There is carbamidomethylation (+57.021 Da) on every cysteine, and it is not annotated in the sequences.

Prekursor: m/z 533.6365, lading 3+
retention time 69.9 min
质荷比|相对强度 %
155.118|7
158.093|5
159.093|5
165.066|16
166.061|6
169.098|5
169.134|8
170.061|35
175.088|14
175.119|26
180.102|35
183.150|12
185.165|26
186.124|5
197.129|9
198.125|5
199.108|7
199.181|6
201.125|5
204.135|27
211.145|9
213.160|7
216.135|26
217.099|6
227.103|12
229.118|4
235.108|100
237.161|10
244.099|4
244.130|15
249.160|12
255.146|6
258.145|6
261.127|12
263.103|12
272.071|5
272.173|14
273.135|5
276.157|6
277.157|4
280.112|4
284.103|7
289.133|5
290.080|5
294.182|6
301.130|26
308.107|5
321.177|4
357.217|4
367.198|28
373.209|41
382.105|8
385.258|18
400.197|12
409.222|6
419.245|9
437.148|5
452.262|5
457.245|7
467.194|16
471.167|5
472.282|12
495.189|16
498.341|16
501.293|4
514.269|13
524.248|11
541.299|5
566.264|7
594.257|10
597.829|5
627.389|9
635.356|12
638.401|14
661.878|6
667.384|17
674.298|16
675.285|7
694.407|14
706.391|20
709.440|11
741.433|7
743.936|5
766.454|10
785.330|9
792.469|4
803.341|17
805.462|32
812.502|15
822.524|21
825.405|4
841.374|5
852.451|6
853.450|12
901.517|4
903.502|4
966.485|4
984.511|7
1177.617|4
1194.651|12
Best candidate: IYKPLNENEILPR
Confidence in the match: 90%
Chemical formula: C73H119N19O21 | Monoisotopic mass: 1597.8828 Da | Error: +3.0 ppm | Bond coverage: 9 of 12 | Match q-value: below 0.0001 | Protein: Bifunctional lysine-specific demethylase and histidyl-hydroxylase (A0A8R2R2Y9) | Species: Bombyx mori | Order not shown by the fragments: I1-Y2, P4-L5, N6-E7
Labelled peaks: 175.119: y1, 272.173: y2, 385.258: y3, 498.341: y4, 627.389: y5, 741.433: y6, 984.511: y8, 1194.651: y10, 597.829: y10++, 661.878: y11++, 277.157: b2, 158.093: y1-NH3, 255.146: y2-NH3, 853.450: y7-NH3, 1177.617: y10-NH3, 249.160: a2

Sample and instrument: The sample material stems from Bombyx mori. Experimental condition: material: whole animal; time: pupa, day 3 post-pupation; stage: pupa. Protease: trypsin. Fragmentation: HCD; instrument: Orbitrap Exploris 480.